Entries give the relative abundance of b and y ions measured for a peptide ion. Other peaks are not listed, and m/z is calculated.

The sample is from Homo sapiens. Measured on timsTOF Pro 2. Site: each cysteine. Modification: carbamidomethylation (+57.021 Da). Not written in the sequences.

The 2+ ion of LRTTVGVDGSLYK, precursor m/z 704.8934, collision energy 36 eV
310.176 51 [y2]
423.260 46 [y3]
682.341 48 [y6]
781.409 30 [y7]
838.430 39 [y8]
842.473 100 [b8]
899.495 46 [b9]
1099.611 52 [b11]
1262.674 41 [b12]

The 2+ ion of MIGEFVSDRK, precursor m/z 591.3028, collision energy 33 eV
303.214 69 [y2]
431.196 49 [b4]
505.273 100 [y4]
751.410 38 [y6]
937.474 98 [y8]
1035.493 5 [b9]
1050.558 51 [y9]

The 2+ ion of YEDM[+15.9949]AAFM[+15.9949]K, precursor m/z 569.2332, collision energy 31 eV
293.113 100 [b2]
441.217 51 [y3]
512.254 38 [y4]
555.176 47 [b4]
583.291 93 [y5]
626.213 77 [b5]
730.326 61 [y6]
844.318 41 [b7]
845.353 42 [y7]
974.396 46 [y8]